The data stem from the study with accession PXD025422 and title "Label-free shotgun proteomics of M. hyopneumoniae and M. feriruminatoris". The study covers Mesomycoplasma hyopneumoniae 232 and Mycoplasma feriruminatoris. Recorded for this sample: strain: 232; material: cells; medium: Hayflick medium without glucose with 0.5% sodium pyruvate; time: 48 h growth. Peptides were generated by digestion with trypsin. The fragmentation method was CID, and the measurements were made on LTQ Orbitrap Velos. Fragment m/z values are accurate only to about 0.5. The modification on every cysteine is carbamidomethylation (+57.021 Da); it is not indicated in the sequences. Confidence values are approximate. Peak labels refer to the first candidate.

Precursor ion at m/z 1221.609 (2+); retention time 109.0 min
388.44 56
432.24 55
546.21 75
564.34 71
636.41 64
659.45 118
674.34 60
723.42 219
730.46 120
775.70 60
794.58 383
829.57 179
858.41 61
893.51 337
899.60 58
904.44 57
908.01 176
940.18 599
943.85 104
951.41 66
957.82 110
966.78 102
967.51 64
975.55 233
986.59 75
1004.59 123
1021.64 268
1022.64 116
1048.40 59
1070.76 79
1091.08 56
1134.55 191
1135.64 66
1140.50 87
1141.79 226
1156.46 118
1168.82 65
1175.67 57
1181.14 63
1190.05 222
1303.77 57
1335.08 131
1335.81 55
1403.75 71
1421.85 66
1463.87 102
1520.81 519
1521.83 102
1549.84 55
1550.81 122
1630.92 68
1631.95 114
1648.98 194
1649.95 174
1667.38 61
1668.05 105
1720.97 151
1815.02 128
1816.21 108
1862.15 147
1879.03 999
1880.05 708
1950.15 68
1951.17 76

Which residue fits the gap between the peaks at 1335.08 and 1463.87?
A difference of 128.79 is observed; it matches glutamate (E), residue mass 129.04.

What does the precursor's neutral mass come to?
Multiplying (m/z − 1.00728) by 2 gives a neutral mass of 2441.203 Da.

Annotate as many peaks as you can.
432.24: y4 | 546.21: b5-H2O | 564.34: b5 | 636.41: y6 | 723.42: y7 | 794.58: y8 | 893.51: y9 | 904.44: b8-H2O | 940.18: y18 2+ | 951.41: a9 | 966.78: y19-H2O 2+ | 975.55: y19 2+ | 1004.59: y10-NH3 | 1021.64: y10 | 1022.64: y10 13C | 1134.55: y11 | 1135.64: y11 13C | 1156.46: y22 2+ | 1335.08: y13 | 1403.75: b13-H2O | 1421.85: b13 | 1463.87: y14 | 1520.81: y15 | 1521.83: y15 13C | 1549.84: b14 | 1630.92: b15-H2O | 1631.95: b15-NH3 | 1648.98: b15 | 1649.95: b15 13C | 1668.05: y16 | 1879.03: y18 | 1880.05: y18 13C | 1950.15: y19 | 1951.17: y19 13C

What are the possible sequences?
MLTFAPNFGEEALQVASGM[+15.9949]ALTK
Certainty: very strong

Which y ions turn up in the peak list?
y4, y6, y7, y8, y9, y10, y11, y13, y14, y15, y16, y18, y19 and y22.

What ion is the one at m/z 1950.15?
You are looking at y19 at m/z 1950.15, which corresponds to the last 19 residues (APNFGEEALQVASGMALTK), charge 1+.

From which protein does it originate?
Pyruvate dehydrogenase E1 component subunit alpha (pdhA, Q601D7, Mesomycoplasma hyopneumoniae), residues 77 to 99.